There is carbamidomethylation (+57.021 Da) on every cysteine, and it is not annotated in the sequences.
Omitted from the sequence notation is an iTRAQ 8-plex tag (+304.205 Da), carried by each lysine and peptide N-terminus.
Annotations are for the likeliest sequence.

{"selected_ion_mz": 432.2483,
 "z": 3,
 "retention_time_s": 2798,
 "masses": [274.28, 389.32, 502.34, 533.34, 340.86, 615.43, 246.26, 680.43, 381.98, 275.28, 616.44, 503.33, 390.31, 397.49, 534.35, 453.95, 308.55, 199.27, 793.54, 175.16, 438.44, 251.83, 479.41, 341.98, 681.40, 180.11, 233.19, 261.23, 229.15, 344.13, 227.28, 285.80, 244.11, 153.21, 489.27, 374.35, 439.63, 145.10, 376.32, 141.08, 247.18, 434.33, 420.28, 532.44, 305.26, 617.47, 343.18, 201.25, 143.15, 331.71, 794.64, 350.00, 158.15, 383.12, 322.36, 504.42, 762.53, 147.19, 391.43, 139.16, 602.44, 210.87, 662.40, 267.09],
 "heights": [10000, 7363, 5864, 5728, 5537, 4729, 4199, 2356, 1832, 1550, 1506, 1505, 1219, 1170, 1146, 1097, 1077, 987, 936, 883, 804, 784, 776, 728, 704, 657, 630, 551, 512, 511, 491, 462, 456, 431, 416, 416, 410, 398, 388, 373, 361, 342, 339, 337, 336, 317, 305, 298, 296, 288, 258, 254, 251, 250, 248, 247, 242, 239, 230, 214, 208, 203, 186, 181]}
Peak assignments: 175.16 = y1 +R, 274.28 = y2 +V, 389.32 = y3 +D, 502.34 = y4 +I, 251.83 = y4²⁺, 615.43 = y5 +L, 308.55 = y5²⁺, 762.53 = y6 +M[Oxidation], 381.98 = y6²⁺, 438.44 = y7²⁺ +I, 420.28 = b1 +D, 533.34 = b2 +I, 680.43 = b3 +M[Oxidation], 340.86 = b3²⁺, 793.54 = b4 +L, 397.49 = b4²⁺, 453.95 = b5²⁺ +I, 158.15 = y1-NH3, 662.40 = b3-H2O, 390.31 = y3 isotope, 503.33 = y4 isotope, 534.35 = b2 isotope, 616.44 = y5 isotope, 681.40 = b3 isotope, 794.64 = b4 isotope
Suggested sequence: DIM[Oxidation]LIDVR, 99%
Precursor mass error: -3.0 ppm; Bonds covered: 7 of 7; Neutral mass: 1293.723 Da

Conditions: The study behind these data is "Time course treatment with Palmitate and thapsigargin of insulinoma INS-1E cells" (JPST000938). Taxon: Rattus rattus. Experimental condition: material: INS-1E insulinoma cells; strain: INS-1E. Peptides were produced with trypsin as the protease. Instrument and fragmentation method: LTQ Orbitrap Velos, CID. Low-resolution MS/MS; allow 0.5 m/z on fragment masses.